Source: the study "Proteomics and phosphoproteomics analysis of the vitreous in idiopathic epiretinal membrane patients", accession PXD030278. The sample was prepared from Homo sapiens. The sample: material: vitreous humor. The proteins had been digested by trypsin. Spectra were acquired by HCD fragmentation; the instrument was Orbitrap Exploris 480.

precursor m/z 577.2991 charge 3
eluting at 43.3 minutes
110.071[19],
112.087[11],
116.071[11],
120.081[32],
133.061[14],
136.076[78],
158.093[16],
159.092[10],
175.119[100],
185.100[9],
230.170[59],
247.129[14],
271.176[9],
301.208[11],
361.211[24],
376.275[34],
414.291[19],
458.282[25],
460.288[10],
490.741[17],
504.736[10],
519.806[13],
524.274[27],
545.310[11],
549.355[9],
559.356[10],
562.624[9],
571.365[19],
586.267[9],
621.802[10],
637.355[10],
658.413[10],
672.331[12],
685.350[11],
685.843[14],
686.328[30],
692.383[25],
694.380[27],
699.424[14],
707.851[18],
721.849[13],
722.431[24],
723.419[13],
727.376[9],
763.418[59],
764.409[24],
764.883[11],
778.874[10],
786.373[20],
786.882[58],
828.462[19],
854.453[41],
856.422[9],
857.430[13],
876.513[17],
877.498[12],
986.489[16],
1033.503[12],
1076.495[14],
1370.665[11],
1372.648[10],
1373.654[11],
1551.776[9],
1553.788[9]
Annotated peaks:
175.12 → y1 +R
460.29 → y4 +TAI
559.36 → y5 +V
361.21 → b1 +[TMT6plex]-M
524.27 → b2 +Y
637.36 → b3 +L
694.38 → b4 +G
158.09 → y1-NH3
271.18 → y2-NH3
856.42 → y7-NH3
1076.50 → y9-NH3
112.09 → imm. R-NH3
136.08 → imm. Y
230.17 → intact tag
Interpretation: [TMT6plex]-MYLGYEYVTAIR + a sodium ion in place of a proton (+21.982 Da) (site open) (90%)
Source protein: Serotransferrin (TF, P02787)
Position in protein: 332-343
Protein's organism: Homo sapiens
Measured neutral mass: 1728.875 Da